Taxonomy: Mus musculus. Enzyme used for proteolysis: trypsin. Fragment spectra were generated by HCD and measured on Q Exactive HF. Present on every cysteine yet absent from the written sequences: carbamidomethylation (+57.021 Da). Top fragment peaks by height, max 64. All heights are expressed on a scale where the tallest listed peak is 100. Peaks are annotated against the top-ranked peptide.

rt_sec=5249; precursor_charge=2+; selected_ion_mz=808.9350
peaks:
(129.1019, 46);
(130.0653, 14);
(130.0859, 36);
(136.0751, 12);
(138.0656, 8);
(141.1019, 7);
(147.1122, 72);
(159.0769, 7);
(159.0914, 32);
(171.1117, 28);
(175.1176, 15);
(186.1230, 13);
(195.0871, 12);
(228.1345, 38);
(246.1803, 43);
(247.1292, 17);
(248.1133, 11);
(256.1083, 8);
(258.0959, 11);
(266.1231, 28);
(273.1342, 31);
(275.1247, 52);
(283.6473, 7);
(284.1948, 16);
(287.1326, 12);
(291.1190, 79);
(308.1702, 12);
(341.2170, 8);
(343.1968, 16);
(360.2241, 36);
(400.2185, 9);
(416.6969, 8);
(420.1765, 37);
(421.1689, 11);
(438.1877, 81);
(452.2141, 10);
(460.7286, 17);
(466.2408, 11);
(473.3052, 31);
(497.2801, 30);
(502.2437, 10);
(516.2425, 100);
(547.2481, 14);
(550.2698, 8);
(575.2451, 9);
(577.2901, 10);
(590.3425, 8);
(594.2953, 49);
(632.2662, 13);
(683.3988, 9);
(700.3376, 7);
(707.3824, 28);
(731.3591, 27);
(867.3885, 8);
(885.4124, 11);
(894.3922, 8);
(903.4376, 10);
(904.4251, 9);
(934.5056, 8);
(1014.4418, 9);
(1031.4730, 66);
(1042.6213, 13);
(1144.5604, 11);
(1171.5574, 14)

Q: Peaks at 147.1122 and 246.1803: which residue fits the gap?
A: The observed gap, 99.0681, agrees with the residue mass of valine (V), 99.0684.

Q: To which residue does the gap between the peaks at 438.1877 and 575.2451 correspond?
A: Gap: 137.0574 | Match: histidine (H) | Residue mass: 137.0589

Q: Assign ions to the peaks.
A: y1-H2O 129.1019 | y1-NH3 130.0859 | y1 147.1122 | internal SA 159.0769 | immonium W 159.0914 | internal GL 171.1117 | internal HG 195.0871 | internal LN 228.1345 | y2 246.1803 | internal HH-CO 247.1292 | a2 273.1342 | internal HH 275.1247 | internal SAQ 287.1326 | internal HGL 308.1702 | internal ILN 341.2170 | y3-NH3 343.1968 | y3 360.2241 | internal LSAQ 400.2185 | b7++ 416.6969 | b3-H2O 420.1765 | b3 438.1877 | b8++ 452.2141 | y4 473.3052 | b9++ 516.2425 | a4 547.2481 | b4 575.2451 | y11++ 590.3425 | b5 632.2662 | b8-H2O 885.4124 | b9-NH3 1014.4418 | b9 1031.4730 | y10 1042.6213 | b10 1144.5604

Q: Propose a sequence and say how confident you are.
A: NWHHGLSAQILNVK 0.99

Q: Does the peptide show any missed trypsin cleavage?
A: Zero.